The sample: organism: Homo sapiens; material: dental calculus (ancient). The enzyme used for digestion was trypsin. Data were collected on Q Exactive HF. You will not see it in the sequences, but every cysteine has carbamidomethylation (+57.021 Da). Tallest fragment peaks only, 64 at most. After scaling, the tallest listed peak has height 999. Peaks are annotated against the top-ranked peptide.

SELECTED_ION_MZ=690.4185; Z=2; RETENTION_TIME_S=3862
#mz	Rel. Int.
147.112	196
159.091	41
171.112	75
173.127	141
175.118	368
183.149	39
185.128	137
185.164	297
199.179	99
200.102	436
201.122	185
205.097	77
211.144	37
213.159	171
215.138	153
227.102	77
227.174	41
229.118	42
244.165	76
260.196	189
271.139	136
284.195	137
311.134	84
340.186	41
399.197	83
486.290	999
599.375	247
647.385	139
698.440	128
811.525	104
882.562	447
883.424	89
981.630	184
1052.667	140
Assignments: 147.112 [y1], 171.112 [int AV], 183.149 [int LP-28], 185.128 [int AL], 185.164 [int LV-28], 200.102 [b3], 211.144 [int LP], 213.159 [int LV], 227.102 [int PE], 260.196 [y2], 271.139 [int AAQ], 284.195 [int VAL], 311.134 [b4-17], 340.186 [int LPE], 399.197 [b5], 486.290 [y4], 599.375 [y5], 698.440 [y6], 811.525 [y7], 882.562 [y8], 981.630 [y9], 1052.667 [y10]
Candidate: GAAQAVALVLPELK, probability 0.50 or GAAQAVALVIPELK, probability 0.50
Leucine and isoleucine cannot be told apart here.
Precursor neutral mass: 1378.822 Da